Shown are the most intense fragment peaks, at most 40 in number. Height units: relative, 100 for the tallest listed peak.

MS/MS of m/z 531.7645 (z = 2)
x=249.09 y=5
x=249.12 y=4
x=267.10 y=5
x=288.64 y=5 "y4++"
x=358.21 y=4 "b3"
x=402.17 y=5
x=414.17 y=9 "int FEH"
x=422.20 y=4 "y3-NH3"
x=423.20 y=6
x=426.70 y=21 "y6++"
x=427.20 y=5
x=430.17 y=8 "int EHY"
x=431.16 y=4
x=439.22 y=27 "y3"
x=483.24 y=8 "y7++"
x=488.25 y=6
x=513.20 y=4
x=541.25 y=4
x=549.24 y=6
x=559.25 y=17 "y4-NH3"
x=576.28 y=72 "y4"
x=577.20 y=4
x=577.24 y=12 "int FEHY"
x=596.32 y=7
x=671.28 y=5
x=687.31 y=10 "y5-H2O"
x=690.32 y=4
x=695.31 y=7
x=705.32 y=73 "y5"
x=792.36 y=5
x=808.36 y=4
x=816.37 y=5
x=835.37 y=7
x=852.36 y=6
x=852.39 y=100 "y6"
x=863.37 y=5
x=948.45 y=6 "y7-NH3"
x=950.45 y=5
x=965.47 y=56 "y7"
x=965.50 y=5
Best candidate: PLFEHYTR (high)
Formula: C50H71N13O13; Share of listed intensity explained: 78%; Cleavages seen: 5 of 7; Measured neutral mass: 1061.514 Da; Specificity: one end was not made by the enzyme; Stretches of unproven order: Y6-R8

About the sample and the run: The sample: organism: Macaca fascicularis; material: sperm. Cleaved with trypsin. Instrument used: timsTOF Pro.